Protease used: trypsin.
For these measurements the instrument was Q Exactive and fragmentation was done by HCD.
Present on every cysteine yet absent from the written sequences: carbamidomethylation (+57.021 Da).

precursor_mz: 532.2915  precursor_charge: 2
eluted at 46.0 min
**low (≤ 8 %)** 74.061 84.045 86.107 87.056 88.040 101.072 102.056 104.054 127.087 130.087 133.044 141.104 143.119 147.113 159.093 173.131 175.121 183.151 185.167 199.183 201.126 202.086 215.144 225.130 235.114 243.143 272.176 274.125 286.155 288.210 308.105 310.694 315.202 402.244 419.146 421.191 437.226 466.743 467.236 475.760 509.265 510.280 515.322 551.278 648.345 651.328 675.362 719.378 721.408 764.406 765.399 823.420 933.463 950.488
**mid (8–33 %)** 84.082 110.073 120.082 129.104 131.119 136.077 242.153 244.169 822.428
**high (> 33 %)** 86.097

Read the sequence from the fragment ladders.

The uncharged mass of the precursor at m/z 532.2915 (2+) is 1062.568 Da.

y series (read from the C-terminus; start 19.018, water plus a proton):
y1 147.113: +128.095 = K
y2 244.169: +97.056 = P
y3 315.202: +71.033 = A
y4 402.244: +87.042 = S
y5 515.322: +113.078 = L/I
y6 675.362: +160.040 = C(+57.02)
y7 822.428: +147.066 = F
y8 950.488: +128.060 = Q
Delta (MH+ - last y): 113.09 = L/I

The matching sequence is IQFCLSAPK, which has a calculated mass of 1062.553 Da. Caveat: nothing in these steps tells L from I.

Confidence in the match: 0.99
Peak annotations: 147.11 y1; 244.17 y2; 315.20 y3; 402.24 y4; 515.32 y5; 675.36 y6; 822.43 y7; 950.49 y8; 242.15 b2; 129.10 y1-H2O; 130.09 y1-NH3; 933.46 y8-NH3; 466.74 y8-H2O^2; 467.24 y8-NH3^2; 225.13 b2-NH3; 173.13 int. LS-CO; 201.13 int. LS; 274.13 int. CL; 84.05 Q-NH3 immonium; 84.08 K-NH3 immonium; 86.10 L/I immonium; 101.07 Q immonium; 120.08 F immonium; 133.04 C(cam) immonium